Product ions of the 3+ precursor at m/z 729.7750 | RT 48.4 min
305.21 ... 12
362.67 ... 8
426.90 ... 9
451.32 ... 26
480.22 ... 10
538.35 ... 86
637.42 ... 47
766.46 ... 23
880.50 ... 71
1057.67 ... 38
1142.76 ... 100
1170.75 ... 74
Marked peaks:
- y1 +K(+304.21), 451.32
- y2 +S, 538.35
- y3 +V, 637.42
- y4 +E, 766.46
- y5 +N, 880.50
- b7, 1057.67
- b8 +I, 1170.75
- a8, 1142.76
- internal-HNEV, 480.22
- intact tag, 305.21
Candidate sequences:
1) (+304.21)-ERLAILGIHNEVSK(+304.21)	99%
Mass error: -0.0 ppm
Share of listed intensity explained: 97%
Protein match: Alpha-actinin-1 (ACTN1, P12814)
Residues: 564-577
Protein's organism: Homo sapiens
Measured neutral mass: 2186.303 Da

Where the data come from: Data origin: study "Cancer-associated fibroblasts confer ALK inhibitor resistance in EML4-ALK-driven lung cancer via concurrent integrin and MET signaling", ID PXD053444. Sample organism: Homo sapiens. Sample details: run type: fraction series; extract: whole proteome (no phospho-enrichment); tmt channels: vehicle (DMSO) or ALK inhibitor (AL1), monoculture or coculture with fibroblasts, 4 replicates each; fraction: 20. For digestion, trypsin was used. The instrument was Q Exactive.